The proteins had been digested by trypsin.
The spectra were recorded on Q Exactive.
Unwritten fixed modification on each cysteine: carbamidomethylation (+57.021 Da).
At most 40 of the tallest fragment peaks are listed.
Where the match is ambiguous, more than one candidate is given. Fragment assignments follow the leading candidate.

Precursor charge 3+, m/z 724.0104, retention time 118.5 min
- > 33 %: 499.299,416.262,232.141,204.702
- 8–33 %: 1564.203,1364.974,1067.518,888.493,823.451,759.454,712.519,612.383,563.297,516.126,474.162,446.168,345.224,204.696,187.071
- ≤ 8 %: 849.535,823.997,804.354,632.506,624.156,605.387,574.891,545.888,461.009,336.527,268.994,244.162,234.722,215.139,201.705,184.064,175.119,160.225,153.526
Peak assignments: y1 +R 175.119, y2 +G 232.141, y3 +L 345.224, y4 +A 416.262, y5 +M[Oxidation] 563.297, y7 +FL 823.451, y9 +DE 1067.518, b8 804.354, y5-CH4SO 499.299, y6-CH4SO 612.383, y7-CH4SO 759.454, y8-CH4SO 888.493, b5-NH3 474.162
Matches:
1. DGNGFIEAGELDEFLM[Oxidation]ALGR (90%)
Mods: oxidation on M16; Chemical formula: C94H144N24O33S; Calculated mass: 2169.0048 Da; Share of listed intensity explained: 48%; Cleavages seen: 8 of 19; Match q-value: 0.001; Residues the ladder does not order: D1-A8, G9-L11, D12-E13, F14-L15